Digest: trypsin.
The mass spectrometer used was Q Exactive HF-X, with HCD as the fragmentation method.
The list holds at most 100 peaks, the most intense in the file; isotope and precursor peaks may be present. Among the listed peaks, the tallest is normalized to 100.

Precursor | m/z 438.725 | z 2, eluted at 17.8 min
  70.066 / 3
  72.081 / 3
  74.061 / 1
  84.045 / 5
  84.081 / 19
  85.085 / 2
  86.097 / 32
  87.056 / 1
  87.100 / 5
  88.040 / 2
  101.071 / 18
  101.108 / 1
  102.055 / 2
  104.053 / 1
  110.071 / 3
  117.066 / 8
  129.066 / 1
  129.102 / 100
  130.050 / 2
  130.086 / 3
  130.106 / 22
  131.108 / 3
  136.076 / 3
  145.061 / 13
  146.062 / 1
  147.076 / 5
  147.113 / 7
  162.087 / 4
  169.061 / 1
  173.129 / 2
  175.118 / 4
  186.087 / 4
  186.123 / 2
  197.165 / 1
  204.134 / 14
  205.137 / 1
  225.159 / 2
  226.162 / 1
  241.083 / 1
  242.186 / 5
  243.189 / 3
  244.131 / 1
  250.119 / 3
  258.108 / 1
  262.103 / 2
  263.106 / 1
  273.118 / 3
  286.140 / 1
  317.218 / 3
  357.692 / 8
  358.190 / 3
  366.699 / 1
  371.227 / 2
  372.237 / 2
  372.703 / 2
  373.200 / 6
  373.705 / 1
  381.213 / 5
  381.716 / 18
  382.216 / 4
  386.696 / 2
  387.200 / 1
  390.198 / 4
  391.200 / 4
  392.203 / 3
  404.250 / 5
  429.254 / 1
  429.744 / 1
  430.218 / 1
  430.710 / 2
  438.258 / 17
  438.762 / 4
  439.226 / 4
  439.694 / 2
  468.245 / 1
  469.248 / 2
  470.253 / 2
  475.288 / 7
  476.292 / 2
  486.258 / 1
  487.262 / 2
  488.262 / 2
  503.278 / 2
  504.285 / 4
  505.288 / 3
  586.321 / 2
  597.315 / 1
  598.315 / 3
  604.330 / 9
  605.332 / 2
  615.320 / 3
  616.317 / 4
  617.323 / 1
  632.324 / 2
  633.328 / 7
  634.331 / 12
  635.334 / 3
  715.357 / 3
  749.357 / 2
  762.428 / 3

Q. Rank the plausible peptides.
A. SGQEASIGK (confidence 99%)

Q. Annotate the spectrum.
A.
* 84.045 = Imm-E-18
* 84.081 = Imm-K-17
* 85.085 = Imm-K-17 13C
* 86.097 = Imm-L/I
* 87.100 = Imm-L/I 13C
* 101.071 = Imm-Q
* 101.108 = Imm-K
* 102.055 = Imm-E
* 117.066 = a2
* 129.102 = y1-18
* 130.086 = y1-17
* 130.106 = y1-18 13C
* 131.108 = y1-18 13C2
* 145.061 = b2
* 146.062 = b2 13C
* 147.113 = y1
* 186.123 = y2-18
* 204.134 = y2
* 205.137 = y2 13C
* 273.118 = b3
* 317.218 = y3
* 357.692 = y7-18^2
* 366.699 = y7^2
* 386.696 = y8-17^2
* 387.200 = y8-17^2 13C
* 404.250 = y4
* 475.288 = y5
* 476.292 = y5 13C
* 586.321 = y6-18
* 604.330 = y6
* 605.332 = y6 13C
* 715.357 = y7-17

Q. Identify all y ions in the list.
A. y1, y2, y3, y4, y5, y6 and y7.

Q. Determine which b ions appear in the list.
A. b2 and b3.

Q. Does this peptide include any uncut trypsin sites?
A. Zero.

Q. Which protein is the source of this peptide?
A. CWF19-like protein 1 (CWF19L1, Q69YN2), residues 269 to 277.